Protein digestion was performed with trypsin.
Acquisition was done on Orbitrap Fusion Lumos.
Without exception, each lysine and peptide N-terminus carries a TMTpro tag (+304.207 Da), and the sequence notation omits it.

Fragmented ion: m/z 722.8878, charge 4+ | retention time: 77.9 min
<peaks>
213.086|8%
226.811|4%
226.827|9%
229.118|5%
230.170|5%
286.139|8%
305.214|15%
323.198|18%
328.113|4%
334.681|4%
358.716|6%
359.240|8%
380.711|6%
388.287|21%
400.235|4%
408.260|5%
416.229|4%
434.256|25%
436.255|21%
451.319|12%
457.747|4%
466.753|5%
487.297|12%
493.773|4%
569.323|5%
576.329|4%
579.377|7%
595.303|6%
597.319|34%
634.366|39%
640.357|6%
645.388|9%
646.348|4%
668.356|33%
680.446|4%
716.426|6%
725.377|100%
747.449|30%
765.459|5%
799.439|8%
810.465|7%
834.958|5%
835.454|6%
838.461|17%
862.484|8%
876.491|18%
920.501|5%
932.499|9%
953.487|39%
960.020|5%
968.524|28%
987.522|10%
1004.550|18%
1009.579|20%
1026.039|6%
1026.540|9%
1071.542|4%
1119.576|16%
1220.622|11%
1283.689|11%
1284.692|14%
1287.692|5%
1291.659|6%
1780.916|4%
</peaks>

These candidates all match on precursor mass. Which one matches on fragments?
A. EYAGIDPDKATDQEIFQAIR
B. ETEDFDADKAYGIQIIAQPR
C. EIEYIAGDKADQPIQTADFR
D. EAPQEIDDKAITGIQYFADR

Answer: A
b and y ions matched in the spectrum: 21 for A, 2 for B, 2 for C and 1 for D.

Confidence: confident, 99%
Labelled peaks:
359.240  y3
487.297  y4
634.366  y5
747.449  y6
876.491  y7
1004.550  y8
1119.576  y9
1220.622  y10
1291.659  y11
862.484  y12 2+
968.524  y14 2+
1026.039  y15 2+
434.256  b1
597.319  b2
668.356  b3
725.377  b4
838.461  b5
953.487  b6
799.439  b9 2+
834.958  b10 2+
1071.542  b14 2+
987.522  y8-NH3
493.773  y8-H2O 2+
960.020  y14-NH3 2+
569.323  a2
640.357  a3
810.465  a5
213.086  int(DP)
229.118  int(ID)
286.139  int(GID)
328.113  int(DPD)
645.388  int(PDK)
716.426  int(PDKA)
932.499  int(PDKATD)
305.214  whole tag
835.454  b10 2+ M+1
1026.540  y15 2+ M+1